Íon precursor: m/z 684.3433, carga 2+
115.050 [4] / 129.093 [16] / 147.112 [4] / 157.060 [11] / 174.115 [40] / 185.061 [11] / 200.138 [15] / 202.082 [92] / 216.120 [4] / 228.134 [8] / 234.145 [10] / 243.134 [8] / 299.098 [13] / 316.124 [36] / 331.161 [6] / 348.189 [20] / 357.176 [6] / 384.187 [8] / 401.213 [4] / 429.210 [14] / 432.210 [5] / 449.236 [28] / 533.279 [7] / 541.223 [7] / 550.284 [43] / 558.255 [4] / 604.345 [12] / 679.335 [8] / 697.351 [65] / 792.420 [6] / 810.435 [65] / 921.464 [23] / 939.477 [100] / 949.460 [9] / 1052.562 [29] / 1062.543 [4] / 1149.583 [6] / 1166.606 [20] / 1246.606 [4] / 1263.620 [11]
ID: NSNIELFTTNSK
Confidence in the match: very strong, 99%
Alternatives: -
Modifications: none
Molecular formula: C58H94N16O22
Calculated mass: 1366.6729 Da
Error: -0.6 ppm
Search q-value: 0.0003
Order taken from the database: N1-S2
Peak labels: 939.477 = y8; 202.082 = b2; 697.351 = y6; 810.435 = y7; 550.284 = y5; 316.124 = b3; 1052.562 = y9; 449.236 = y4; 921.464 = y8-H2O; 348.189 = y3; 1166.606 = y10; 200.138 = internal NI-CO; 429.210 = b4; 299.098 = b3-NH3; 234.145 = y2; 679.335 = y6-H2O; 228.134 = internal NI; 243.134 = internal IE; 541.223 = b5-NH3; 357.176 = internal NIE; 792.420 = y7-H2O; 331.161 = y3-NH3; 1149.583 = y10-NH3; 432.210 = y4-NH3; 401.213 = a4; 558.255 = b5; 147.112 = y1

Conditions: Protease used: trypsin.